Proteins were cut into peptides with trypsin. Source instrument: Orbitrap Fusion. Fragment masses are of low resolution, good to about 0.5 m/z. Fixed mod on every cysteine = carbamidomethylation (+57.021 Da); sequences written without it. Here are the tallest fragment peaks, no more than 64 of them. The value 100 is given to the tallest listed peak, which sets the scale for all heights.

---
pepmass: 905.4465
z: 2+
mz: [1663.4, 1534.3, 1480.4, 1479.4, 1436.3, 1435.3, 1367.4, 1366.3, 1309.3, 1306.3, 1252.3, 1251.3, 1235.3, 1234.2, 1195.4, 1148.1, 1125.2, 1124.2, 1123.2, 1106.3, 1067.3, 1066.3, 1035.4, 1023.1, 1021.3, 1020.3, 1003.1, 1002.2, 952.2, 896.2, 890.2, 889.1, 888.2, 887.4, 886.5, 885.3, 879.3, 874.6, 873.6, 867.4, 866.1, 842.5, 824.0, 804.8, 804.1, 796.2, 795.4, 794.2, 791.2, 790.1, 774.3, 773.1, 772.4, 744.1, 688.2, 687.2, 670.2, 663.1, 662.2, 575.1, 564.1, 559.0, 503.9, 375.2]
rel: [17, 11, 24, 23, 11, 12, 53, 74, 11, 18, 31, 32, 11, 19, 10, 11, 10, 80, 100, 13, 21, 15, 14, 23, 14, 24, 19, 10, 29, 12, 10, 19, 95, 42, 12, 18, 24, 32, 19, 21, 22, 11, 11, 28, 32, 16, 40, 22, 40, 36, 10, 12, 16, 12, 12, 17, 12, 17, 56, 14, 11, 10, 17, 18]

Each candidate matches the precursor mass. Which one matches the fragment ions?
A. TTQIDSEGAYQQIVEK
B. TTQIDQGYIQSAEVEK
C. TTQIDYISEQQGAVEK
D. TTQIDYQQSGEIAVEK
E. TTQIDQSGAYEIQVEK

It's B: TTQIDQGYIQSAEVEK. Compare the matched b and y ions: 12 for A, 21 for B, 10 for C, 10 for D and 12 for E.

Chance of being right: 99%
Identified fragments: 1123.2 y10, 1124.2 y10 13C, 1366.3 y12, 662.2 y6, 1367.4 y12 13C, 795.4 y14-H2O++, 790.1 y7, 1251.3 y11, 804.1 y14++, 1252.3 y11 13C, 1020.3 b9, 1480.4 y13 13C, 1479.4 y13, 1003.1 b9-NH3, 1306.3 b12, 375.2 y3, 663.1 y6 13C, 503.9 y4, 1663.4 b15, 687.2 b6, 1066.3 y9, 1021.3 b9 13C, 575.1 y5, 1106.3 y10-NH3, 670.2 b6-NH3, 896.2 parent-H2O++, 744.1 b7, 1435.3 b13, 773.1 y7-NH3, 1436.3 b13 13C, 1002.2 b9-H2O, 559.0 b5